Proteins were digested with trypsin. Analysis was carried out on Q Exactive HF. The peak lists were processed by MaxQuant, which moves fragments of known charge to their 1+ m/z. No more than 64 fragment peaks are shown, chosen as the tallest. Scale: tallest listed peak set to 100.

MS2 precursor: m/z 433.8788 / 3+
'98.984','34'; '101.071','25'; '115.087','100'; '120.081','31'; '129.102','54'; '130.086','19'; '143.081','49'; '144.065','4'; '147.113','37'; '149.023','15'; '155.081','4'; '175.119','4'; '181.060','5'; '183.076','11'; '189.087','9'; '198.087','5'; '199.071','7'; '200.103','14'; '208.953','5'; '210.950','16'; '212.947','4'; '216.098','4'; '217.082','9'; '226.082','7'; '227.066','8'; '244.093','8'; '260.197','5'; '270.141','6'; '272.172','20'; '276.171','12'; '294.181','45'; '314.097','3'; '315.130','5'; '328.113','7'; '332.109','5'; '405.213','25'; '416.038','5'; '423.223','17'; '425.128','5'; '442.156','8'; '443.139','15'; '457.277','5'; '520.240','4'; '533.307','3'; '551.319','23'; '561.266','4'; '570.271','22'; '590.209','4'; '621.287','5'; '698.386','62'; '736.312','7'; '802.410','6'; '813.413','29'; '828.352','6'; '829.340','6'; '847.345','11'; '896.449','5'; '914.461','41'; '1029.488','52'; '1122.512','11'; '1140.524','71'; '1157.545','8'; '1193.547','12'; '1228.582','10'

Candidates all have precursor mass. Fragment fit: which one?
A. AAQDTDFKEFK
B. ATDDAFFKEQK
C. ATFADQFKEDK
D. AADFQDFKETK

It's A: AAQDTDFKEFK.

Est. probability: 99%
Explained peaks:
- immonium Q, 101.07
- a2, 115.09
- immonium F, 120.08
- y1-H2O, 129.10
- y1-NH3, 130.09
- b2, 143.08
- y1, 147.11
- int. DT-CO, 189.09
- int. DT-H2O, 199.07
- int. AQ, 200.10
- int. QD-CO, 216.10
- int. DT, 217.08
- int. QD, 244.09
- y2-H2O, 276.17
- y2, 294.18
- int. DTD-H2O, 314.10
- int. AQD, 315.13
- int. DTD, 332.11
- y3-H2O, 405.21
- y3, 423.22
- int. DFKE, 520.24
- y4-H2O, 533.31
- y4, 551.32
- y9-H2O++, 570.27
- y5, 698.39
- y6, 813.41
- y7-H2O, 896.45
- y7, 914.46
- y8, 1029.49
- y9-NH3, 1140.52
- y9, 1157.55
- y10, 1228.58